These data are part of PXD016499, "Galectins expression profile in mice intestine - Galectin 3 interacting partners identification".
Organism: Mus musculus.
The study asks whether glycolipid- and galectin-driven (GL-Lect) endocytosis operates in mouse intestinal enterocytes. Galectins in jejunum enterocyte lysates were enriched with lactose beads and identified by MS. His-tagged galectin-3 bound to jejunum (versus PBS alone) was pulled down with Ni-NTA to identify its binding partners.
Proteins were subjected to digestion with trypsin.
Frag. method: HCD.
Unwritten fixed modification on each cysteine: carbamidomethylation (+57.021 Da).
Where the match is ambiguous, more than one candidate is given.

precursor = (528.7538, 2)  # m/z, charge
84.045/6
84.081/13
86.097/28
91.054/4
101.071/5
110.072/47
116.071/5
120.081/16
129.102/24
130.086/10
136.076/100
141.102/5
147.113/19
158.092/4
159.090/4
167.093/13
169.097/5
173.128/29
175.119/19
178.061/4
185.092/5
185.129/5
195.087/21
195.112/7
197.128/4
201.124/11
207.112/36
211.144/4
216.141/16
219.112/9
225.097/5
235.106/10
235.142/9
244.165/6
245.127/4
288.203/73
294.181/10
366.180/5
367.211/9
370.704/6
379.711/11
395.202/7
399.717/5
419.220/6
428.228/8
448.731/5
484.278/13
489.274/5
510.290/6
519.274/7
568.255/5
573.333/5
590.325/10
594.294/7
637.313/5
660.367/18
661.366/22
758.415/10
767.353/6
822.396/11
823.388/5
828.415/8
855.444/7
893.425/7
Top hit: YAGQEDVFK
Confidence: 0.99
Modifications: none | Elemental formula: C48H69N11O16 | Intensity explained: 33% | Bond coverage: 5 of 8 | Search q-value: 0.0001 | From protein: Kinesin family member 13B (Kif13b, A0A286YCV9) | Neutral mass: 1055.493 Da | Residues the ladder does not order: G3-Q4, E5-V7
Annotation: imm E-18 at 84.045 | imm K-17 at 84.081 | imm Q at 101.071 | imm F at 120.081 | y1-18 at 129.102 | y1-17 at 130.086 | imm Y at 136.076 | y1 at 147.113 | a2 at 207.112 | b2 at 235.106 | y2 at 294.181 | y5 at 637.313 | y7 at 822.396 | y8 at 893.425